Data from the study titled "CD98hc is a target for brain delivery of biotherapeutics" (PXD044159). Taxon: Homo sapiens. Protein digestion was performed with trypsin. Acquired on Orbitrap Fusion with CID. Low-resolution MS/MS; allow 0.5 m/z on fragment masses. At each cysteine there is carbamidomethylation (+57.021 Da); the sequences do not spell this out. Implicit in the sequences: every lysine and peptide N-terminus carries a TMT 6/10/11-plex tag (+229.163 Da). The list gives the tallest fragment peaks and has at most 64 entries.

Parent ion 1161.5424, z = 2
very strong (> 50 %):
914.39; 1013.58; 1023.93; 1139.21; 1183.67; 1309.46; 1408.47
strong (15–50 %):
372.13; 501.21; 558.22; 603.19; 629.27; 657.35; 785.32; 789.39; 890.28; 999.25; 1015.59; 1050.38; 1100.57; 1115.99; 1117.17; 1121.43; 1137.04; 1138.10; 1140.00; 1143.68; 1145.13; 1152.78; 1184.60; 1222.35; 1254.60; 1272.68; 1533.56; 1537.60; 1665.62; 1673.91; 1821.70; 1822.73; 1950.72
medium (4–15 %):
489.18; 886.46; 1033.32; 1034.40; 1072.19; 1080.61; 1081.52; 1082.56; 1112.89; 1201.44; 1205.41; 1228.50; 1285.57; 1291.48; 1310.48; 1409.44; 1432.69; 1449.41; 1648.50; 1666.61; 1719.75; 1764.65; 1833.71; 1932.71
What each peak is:
b2	372.13
y4	489.18
b3	501.21
b4	558.22
y5	603.19
a5	629.27
b5	657.35
b6	785.32
y6	789.39
a7	886.46
y7	890.28
b7	914.39
b8	1013.58
b17++	1023.93
y8-NH3	1033.32
y8	1050.38
b9	1100.57
y9	1121.43
prec-H2O++	1152.78
b10	1201.44
y10-NH3	1205.41
y10	1222.35
b11-H2O	1254.60
b11	1272.68
y11-H2O	1291.48
y11	1309.46
y11 isotope	1310.48
y12	1408.47
y12 isotope	1409.44
b12	1432.69
b13	1533.56
y13	1537.60
y14	1665.62
y14 isotope	1666.61
b14	1719.75
y15	1764.65
y16	1821.70
y16 isotope	1822.73
b15	1833.71
y17-H2O	1932.71
y17	1950.72
Candidates:
- AAEGVQEVSTACTWNGRPC (secure, 99%)
Mods: only the fixed ones
Formula: C93[13C]4H153N28[15N]O33S2
Bonds covered: 15 of 18
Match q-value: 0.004
Source protein: Alpha-1-syntrophin (SNTA1, Q13424)
Protein positions: 403-421
Species: Homo sapiens
Measured neutral mass: 2321.070 Da
Specificity: one end was not made by the enzyme
Residues the ladder does not order: A1-A2, G16-R17, P18-C19